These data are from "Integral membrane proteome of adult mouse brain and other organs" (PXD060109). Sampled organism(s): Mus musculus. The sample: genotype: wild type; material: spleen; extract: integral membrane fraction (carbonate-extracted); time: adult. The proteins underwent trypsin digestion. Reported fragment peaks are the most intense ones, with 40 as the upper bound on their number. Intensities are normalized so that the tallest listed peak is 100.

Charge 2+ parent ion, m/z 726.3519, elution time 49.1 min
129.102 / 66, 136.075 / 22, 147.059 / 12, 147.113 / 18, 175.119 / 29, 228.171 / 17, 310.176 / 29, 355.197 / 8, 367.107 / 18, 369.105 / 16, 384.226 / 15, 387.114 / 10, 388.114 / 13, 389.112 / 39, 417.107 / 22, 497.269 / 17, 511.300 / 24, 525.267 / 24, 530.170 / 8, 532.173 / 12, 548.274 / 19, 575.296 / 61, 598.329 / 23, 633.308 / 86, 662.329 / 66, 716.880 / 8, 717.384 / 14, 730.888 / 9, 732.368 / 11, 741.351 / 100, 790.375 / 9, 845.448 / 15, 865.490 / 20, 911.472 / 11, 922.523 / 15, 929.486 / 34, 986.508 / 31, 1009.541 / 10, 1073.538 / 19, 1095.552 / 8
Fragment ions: y1 +R 175.119, y5 575.296, y6 +S 662.329, y9 +PGL 929.486, y10 +G 986.508, y11 +S 1073.538, b2 +VK 228.171, b8 790.375, y9-H2O 911.472, int(PGLS) 355.197, int(PGLSP(ox)G) 525.267
Peptide matches:
1. VKC(triox)SGPGLSP(ox)GMVR - favoured, 65%
2. VKC(triox)SGPGLSPGM(ox)VR - outside chance, 20%
The fragments leave the site open.
From protein: Filamin-A (Flna, Q8BTM8)